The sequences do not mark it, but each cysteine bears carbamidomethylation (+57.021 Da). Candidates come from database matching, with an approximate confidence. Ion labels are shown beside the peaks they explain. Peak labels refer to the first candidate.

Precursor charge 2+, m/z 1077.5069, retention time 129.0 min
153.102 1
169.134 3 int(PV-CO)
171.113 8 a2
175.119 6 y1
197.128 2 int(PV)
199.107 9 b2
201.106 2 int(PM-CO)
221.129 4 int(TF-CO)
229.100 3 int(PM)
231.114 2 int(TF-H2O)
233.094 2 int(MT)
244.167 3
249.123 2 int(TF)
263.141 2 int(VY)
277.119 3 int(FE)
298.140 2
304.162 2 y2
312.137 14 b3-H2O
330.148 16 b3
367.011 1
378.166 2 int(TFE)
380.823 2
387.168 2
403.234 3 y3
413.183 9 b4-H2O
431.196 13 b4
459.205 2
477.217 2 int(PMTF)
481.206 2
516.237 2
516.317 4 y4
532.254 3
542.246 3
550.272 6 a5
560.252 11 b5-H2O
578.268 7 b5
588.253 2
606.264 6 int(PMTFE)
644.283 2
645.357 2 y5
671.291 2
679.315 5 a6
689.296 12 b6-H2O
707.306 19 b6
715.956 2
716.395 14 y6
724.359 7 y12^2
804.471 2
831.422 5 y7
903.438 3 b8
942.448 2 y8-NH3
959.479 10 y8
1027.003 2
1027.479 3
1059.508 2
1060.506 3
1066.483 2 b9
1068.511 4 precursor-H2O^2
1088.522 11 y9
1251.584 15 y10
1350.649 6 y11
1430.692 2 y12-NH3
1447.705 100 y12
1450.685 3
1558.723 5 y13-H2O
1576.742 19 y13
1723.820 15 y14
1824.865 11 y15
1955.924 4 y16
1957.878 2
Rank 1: TPMTFEPVYEQDAEIVER
Reliability: very high
Other possibilities: none
Modified residues: none; Chemical formula: C95H144N22O33S; Error: +0.3 ppm; Backbone bonds with an ion: 16 of 17; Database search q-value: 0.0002; From protein: Probable S-adenosylmethionine synthase (mat, O67275); Protein positions: 7-24; Cleavage: one end was not made by the enzyme

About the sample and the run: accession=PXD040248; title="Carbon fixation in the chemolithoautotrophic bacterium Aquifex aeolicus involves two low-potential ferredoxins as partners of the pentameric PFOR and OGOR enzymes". Sampled organism(s): Aquifex aeolicus. Sample details: strain: VF5; material: cells; medium: SME mineral medium with thiosulfate under H2/CO2; time: late exponential phase; extract: total protein extract (5% SDS), S-Trap digestion. Proteolytic enzyme: trypsin. How were the spectra acquired? On Q Exactive, using HCD.